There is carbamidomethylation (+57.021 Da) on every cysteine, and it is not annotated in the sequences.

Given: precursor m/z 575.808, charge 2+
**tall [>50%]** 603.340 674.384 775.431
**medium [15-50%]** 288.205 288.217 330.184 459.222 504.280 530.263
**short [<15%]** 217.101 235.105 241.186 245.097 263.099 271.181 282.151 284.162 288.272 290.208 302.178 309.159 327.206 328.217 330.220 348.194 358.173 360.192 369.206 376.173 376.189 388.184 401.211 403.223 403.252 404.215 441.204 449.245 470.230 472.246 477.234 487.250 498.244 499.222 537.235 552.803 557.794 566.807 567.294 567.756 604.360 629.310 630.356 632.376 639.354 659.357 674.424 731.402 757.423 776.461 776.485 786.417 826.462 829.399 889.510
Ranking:
* [+27.9949]-FSLTAVTDLR | 85%
* anything else | 15%
Mods: formylation on the N-terminus
Calculated mass: 1149.6030 Da
Intensity explained: 67%
Bonds covered: 7 of 9
Stretches of unproven order: F1-S2, L9-R10
Fragment assignments:
775.431	y_7
674.384	y_6
603.340	y_5
288.205	y_2
459.222	b_4-H2O
504.280	y_4
530.263	b_5-H2O
477.234	b_4
487.250	y_4-NH3
245.097	b_2-H2O
263.099	b_2
348.194	a_3
376.189	b_3
235.105	a_2
757.423	y_7-H2O
358.173	b_3-H2O
271.181	y_2-NH3
567.294	parent-NH3^2+
302.178	y_5^2+
566.807	parent-H2O^2+
403.223	y_3

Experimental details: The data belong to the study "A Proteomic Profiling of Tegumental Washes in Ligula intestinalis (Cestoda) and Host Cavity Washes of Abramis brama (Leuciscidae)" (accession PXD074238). The sample: extract: PBS wash with protease inhibitors. Proteins were subjected to digestion with trypsin. Note that the instrument was timsTOF Pro.